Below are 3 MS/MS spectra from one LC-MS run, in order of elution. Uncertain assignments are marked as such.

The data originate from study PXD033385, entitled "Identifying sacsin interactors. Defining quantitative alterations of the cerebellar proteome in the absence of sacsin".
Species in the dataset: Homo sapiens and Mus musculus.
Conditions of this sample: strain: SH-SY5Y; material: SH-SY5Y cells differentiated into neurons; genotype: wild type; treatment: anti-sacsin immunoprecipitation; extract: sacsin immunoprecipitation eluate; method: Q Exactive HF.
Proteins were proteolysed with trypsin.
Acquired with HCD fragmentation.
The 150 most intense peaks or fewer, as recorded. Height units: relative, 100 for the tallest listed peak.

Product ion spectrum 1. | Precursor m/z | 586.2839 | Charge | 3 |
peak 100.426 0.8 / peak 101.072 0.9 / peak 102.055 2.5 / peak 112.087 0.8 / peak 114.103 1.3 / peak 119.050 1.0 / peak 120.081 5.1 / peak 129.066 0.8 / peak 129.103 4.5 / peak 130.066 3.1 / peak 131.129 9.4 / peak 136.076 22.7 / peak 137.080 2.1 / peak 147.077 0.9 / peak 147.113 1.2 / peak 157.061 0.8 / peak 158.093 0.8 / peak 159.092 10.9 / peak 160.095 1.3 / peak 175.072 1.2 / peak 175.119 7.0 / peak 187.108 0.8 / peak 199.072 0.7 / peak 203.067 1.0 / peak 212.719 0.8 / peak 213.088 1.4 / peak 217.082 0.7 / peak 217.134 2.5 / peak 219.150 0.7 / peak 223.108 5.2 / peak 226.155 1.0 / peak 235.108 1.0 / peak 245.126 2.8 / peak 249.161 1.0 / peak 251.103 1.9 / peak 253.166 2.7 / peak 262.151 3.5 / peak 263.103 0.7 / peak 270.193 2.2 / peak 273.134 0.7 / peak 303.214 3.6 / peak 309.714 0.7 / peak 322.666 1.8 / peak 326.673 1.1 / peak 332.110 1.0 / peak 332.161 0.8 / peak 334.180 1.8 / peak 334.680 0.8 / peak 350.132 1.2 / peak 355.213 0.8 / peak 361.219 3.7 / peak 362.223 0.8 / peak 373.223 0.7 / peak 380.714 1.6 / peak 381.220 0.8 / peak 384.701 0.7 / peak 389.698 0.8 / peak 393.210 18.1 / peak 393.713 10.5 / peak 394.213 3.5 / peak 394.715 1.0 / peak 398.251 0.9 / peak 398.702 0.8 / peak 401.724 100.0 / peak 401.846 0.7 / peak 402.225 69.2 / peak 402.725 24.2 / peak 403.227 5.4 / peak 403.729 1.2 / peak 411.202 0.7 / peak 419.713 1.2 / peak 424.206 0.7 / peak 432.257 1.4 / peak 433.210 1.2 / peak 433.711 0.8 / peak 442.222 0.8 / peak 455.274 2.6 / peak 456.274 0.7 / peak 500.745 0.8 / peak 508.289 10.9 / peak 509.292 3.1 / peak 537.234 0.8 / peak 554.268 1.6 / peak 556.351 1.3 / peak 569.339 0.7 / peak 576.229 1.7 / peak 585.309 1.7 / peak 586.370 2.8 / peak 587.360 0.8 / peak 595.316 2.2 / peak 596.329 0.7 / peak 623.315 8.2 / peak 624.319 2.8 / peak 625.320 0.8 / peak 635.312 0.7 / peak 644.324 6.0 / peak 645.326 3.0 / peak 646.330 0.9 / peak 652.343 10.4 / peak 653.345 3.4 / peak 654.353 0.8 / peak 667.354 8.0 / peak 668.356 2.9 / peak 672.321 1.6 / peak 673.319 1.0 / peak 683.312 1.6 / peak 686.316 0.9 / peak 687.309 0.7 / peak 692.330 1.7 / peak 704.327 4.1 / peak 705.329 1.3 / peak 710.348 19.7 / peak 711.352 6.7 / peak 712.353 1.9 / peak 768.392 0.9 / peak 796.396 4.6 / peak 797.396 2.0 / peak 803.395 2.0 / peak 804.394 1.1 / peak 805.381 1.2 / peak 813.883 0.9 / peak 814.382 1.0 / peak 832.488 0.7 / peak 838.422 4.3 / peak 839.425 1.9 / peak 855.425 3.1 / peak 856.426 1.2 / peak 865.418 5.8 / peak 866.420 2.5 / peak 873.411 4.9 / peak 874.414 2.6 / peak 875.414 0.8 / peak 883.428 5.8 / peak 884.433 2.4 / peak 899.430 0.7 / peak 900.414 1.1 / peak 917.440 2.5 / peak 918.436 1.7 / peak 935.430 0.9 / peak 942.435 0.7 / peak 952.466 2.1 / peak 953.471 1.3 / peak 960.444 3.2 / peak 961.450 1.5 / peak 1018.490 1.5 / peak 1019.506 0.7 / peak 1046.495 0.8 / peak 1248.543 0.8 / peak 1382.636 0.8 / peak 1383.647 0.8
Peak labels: [(102.055, "imm(E)"), (112.087, "imm(R-NH3)"), (120.081, "imm(F)"), (136.076, "imm(Y)"), (137.080, "imm(Y) M+1"), (158.093, "y1-NH3"), (159.092, "imm(W)"), (160.095, "imm(W) M+1"), (175.119, "y1"), (226.155, "b2"), (303.214, "y2"), (326.673, "y5++"), (332.110, "int(SED)"), (332.161, "int(PFS)"), (355.213, "b3-H2O"), (373.223, "b3"), (411.202, "y6-NH3++"), (419.713, "y6++"), (432.257, "y3"), (576.229, "int(PFSED)"), (595.316, "y4"), (635.312, "y5-NH3"), (652.343, "y5"), (653.345, "y5 M+1"), (654.353, "y5 M+2"), (683.312, "y11-H2O++"), (686.316, "b6-H2O"), (704.327, "b6"), (705.329, "b6 M+1"), (803.395, "b7"), (804.394, "b7 M+1"), (814.382, "y13++"), (838.422, "y6"), (839.425, "y6 M+1"), (900.414, "b8-H2O"), (935.430, "y7-H2O")]
Proposed peptide: KPFSEDVN[Deamidated]WGYEKR isolated at M+1
Est. probability: 70%
Lower-ranked matches: KPFSEDVNWGYEKR isolated at M+2, 20%
The 1 Da shift has two readings: isotope or deamidation.
From protein: Secretogranin-1 (CHGB, P05060)

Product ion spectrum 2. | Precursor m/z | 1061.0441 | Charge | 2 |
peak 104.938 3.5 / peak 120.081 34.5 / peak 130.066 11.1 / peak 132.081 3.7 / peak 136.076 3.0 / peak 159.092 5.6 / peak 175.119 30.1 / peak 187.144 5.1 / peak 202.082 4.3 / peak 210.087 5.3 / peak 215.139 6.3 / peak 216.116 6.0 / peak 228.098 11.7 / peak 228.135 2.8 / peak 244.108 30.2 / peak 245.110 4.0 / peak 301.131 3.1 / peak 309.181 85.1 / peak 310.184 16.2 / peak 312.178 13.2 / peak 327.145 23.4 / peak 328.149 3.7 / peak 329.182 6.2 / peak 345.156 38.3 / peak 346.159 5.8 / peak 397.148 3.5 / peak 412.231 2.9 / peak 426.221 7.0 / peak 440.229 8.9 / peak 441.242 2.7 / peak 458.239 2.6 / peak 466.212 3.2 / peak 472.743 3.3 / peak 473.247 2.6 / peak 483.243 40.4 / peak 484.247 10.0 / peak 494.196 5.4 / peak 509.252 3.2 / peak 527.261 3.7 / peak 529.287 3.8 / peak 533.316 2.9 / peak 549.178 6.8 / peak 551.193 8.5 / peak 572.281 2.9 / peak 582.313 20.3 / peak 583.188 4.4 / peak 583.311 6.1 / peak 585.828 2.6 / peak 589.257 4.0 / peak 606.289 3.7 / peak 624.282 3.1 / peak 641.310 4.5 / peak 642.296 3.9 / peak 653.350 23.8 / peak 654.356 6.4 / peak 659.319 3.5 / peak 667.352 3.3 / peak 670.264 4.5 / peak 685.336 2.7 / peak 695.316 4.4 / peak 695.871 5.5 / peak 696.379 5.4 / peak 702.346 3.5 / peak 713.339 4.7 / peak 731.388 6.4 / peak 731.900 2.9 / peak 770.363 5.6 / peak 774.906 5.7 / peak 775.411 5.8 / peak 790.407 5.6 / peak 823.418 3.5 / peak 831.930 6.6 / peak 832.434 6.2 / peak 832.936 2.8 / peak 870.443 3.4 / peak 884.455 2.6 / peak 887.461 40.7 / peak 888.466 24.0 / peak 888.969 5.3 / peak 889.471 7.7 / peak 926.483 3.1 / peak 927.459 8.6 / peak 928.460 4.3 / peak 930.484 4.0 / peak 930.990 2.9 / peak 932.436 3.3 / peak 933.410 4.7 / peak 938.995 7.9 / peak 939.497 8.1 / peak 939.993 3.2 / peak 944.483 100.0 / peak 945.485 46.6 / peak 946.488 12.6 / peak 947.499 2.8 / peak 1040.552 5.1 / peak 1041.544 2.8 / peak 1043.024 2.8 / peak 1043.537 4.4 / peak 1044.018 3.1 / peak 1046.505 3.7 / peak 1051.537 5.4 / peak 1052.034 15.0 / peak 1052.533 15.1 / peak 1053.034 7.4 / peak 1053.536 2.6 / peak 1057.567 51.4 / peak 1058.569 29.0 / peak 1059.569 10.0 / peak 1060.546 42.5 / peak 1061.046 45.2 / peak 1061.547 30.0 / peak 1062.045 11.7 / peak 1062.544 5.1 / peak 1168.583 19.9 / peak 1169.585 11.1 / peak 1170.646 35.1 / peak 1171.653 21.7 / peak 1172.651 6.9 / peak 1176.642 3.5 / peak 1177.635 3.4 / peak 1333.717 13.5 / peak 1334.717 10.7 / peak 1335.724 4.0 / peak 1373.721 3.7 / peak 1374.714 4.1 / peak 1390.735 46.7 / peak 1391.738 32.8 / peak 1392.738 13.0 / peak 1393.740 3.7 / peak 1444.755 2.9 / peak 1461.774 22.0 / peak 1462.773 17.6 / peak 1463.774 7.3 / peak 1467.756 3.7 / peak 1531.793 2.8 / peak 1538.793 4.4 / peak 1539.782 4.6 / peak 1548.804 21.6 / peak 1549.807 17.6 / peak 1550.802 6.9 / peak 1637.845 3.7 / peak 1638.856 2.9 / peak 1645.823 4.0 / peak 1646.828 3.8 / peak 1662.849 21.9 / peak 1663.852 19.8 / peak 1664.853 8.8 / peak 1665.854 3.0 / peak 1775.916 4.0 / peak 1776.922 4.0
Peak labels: [(136.076, "imm(Y)"), (159.092, "imm(W)"), (175.119, "y1"), (187.144, "int(TL-CO)"), (202.082, "int(NS)"), (215.139, "int(TL)"), (216.116, "a2"), (228.135, "int(LN)"), (244.108, "b2"), (245.110, "b2 M+1"), (312.178, "y2"), (327.145, "b3-H2O"), (328.149, "b3-H2O M+1"), (329.182, "int(TLN)"), (345.156, "b3"), (346.159, "b3 M+1"), (426.221, "y3"), (440.229, "b4-H2O"), (458.239, "b4"), (466.212, "y4-NH3"), (483.243, "y4"), (484.247, "y4 M+1"), (529.287, "y10++"), (572.281, "b5"), (582.313, "y5"), (583.311, "y5 M+1"), (585.828, "y11++"), (641.310, "b6-H2O"), (653.350, "y6"), (654.356, "y6 M+1"), (659.319, "b6"), (695.871, "y13++"), (731.388, "y14++"), (774.906, "y15++"), (775.411, "y15++ M+1"), (790.407, "y7"), (823.418, "y16-NH3++"), (831.930, "y16++"), (832.434, "y16++ M+1"), (832.936, "y16++ M+2"), (887.461, "y8"), (888.466, "y8 M+1"), (889.471, "y8 M+2"), (927.459, "y9-NH3"), (928.460, "y9-NH3 M+1"), (930.484, "y18-NH3++"), (930.990, "y18-NH3++ M+1"), (933.410, "b9-NH3"), (938.995, "y18++"), (939.497, "y18++ M+1"), (939.993, "y18++ M+2"), (944.483, "y9"), (945.485, "y9 M+1"), (946.488, "y9 M+2"), (947.499, "y9 M+3"), (1046.505, "b10-NH3"), (1051.537, "prec-H2O++"), (1052.034, "prec-NH3++"), (1052.533, "prec-NH3++ M+1"), (1053.034, "prec-NH3++ M+2"), (1053.536, "prec-NH3++ M+3"), (1057.567, "y10"), (1058.569, "y10 M+1"), (1059.569, "y10 M+2"), (1060.546, "prec++"), (1061.046, "prec++ M+1"), (1061.547, "prec++ M+2"), (1062.045, "prec++ M+3"), (1170.646, "y11"), (1171.653, "y11 M+1"), (1172.651, "y11 M+2"), (1333.717, "y12"), (1334.717, "y12 M+1"), (1335.724, "y12 M+2"), (1373.721, "y13-NH3"), (1374.714, "y13-NH3 M+1"), (1390.735, "y13"), (1391.738, "y13 M+1"), (1392.738, "y13 M+2"), (1393.740, "y13 M+3"), (1444.755, "y14-NH3"), (1461.774, "y14"), (1462.773, "y14 M+1"), (1463.774, "y14 M+2"), (1548.804, "y15"), (1549.807, "y15 M+1"), (1550.802, "y15 M+2"), (1637.845, "b16"), (1638.856, "b16 M+1"), (1645.823, "y16-NH3"), (1646.828, "y16-NH3 M+1"), (1662.849, "y16"), (1663.852, "y16 M+1"), (1664.853, "y16 M+2"), (1665.854, "y16 M+3")]
Proposed peptide: GWTLNSAGYLLGPHAVGNHR isolated at M+1
Est. probability: 99%
Lower-ranked matches: none
Monoisotopic mass: 2119.0712 Da
From protein: Galanin peptides (GAL, P22466)
Stretches of unproven order: G1-W2

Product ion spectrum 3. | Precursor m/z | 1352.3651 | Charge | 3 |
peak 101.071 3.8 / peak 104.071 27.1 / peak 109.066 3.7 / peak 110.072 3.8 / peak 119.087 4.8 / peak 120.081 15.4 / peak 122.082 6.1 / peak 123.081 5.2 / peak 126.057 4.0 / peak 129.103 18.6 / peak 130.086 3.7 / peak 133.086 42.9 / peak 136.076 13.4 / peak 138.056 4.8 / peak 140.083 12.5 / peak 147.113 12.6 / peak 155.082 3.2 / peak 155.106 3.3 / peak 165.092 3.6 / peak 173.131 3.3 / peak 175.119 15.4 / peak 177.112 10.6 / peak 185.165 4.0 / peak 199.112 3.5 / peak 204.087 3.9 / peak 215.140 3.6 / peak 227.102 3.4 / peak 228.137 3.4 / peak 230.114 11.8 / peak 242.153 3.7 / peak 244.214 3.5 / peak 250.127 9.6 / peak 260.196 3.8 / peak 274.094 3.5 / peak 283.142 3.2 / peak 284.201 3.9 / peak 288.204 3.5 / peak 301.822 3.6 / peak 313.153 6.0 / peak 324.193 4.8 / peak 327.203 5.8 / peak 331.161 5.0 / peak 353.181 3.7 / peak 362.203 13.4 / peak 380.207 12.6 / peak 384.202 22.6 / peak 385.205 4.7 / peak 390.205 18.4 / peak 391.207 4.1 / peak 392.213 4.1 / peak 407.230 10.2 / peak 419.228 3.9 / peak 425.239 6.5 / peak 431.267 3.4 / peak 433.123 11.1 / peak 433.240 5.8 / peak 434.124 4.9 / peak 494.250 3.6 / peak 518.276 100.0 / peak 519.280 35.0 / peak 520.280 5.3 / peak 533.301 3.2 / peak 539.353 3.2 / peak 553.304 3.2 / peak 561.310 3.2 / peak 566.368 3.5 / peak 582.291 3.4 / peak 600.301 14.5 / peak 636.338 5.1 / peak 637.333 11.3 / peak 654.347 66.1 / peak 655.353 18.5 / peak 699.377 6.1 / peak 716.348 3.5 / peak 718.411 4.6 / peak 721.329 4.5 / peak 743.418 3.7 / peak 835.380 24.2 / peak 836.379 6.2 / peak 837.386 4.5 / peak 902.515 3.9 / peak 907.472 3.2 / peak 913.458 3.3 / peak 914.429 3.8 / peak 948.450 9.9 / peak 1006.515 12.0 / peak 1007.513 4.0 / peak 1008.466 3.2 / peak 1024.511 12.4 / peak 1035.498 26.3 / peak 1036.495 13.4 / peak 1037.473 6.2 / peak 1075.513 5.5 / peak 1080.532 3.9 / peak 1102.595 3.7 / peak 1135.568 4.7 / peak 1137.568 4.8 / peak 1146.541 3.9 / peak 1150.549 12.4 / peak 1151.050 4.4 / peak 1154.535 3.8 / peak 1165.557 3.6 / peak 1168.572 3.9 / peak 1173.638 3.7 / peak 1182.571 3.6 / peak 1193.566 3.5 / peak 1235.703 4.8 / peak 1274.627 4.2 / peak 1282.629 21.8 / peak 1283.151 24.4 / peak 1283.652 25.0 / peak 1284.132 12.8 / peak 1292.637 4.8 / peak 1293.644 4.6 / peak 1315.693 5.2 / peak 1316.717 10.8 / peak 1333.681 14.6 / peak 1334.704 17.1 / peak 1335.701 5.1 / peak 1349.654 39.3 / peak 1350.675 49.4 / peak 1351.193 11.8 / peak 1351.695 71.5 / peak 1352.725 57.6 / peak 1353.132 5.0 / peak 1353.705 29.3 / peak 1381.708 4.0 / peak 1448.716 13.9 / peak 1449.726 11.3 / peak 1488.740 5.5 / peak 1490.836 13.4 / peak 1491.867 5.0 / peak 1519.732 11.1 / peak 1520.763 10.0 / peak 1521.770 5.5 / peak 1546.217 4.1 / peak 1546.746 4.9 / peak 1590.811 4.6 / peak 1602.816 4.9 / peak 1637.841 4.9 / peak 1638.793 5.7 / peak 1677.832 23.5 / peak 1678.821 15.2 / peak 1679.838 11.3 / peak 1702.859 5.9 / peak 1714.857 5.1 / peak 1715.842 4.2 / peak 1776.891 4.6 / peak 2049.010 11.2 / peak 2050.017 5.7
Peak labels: none made
Proposed peptide: no peptide assigned